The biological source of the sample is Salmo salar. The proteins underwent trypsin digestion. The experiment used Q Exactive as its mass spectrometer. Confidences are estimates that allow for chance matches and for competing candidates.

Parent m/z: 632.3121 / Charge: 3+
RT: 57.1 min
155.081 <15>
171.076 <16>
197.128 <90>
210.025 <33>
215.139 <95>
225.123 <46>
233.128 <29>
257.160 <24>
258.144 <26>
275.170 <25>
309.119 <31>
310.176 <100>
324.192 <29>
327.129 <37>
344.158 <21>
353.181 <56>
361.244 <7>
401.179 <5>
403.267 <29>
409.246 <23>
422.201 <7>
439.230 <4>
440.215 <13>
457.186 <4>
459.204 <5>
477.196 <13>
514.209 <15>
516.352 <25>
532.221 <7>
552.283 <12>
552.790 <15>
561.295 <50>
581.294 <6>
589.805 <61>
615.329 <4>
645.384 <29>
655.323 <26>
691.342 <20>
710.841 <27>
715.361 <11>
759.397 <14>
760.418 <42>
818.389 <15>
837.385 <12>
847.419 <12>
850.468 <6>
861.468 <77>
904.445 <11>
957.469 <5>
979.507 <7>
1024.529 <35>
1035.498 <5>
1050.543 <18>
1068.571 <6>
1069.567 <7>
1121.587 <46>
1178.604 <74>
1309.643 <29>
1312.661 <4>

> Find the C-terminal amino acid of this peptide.
K = lysine.

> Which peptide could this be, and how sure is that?
ELQSQMGPYTDELKQK
Conf.: 99%

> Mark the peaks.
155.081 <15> int. GP
171.076 <16> ?
197.128 <90> ?
210.025 <33> ?
215.139 <95> a2+
225.123 <46> b2-H2O+
233.128 <29> ?
257.160 <24> y2-H2O+
258.144 <26> y2-NH3+
275.170 <25> y2+
309.119 <31> ?
310.176 <100> ?
324.192 <29> ?
327.129 <37> ?
344.158 <21> int. QSQ
353.181 <56> b3-H2O+
361.244 <7> ?
401.179 <5> ?
403.267 <29> y3+
409.246 <23> ?
422.201 <7> ?
439.230 <4> ?
440.215 <13> b4-H2O+
457.186 <4> ?
459.204 <5> ?
477.196 <13> int. PYTD
514.209 <15> ?
516.352 <25> y4+
532.221 <7> ?
552.283 <12> y9-H2O++
552.790 <15> y9-NH3++
561.295 <50> y9++
581.294 <6> y10-NH3++
589.805 <61> y10++
615.329 <4> ?
645.384 <29> y5+
655.323 <26> y11++
691.342 <20> ?
710.841 <27> y12-NH3++
715.361 <11> ?
759.397 <14> ?
760.418 <42> y6+
818.389 <15> y14-NH3++
837.385 <12> ?
847.419 <12> ?
850.468 <6> ?
861.468 <77> y7+
904.445 <11> ?
957.469 <5> ?
979.507 <7> ?
1024.529 <35> y8+
1035.498 <5> ?
1050.543 <18> ?
1068.571 <6> ?
1069.567 <7> ?
1121.587 <46> y9+
1178.604 <74> y10+
1309.643 <29> y11+
1312.661 <4> ?

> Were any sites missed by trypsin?
n = 1; after K14.

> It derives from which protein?
Apolipoprotein A-IV (LOC106577505, A0A1S3N6W3), residues 173 to 188 (other genes whose proteins hold it: 1).

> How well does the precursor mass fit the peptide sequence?
By calculation the m/z is 632.3120, which means an error of +0.1 ppm.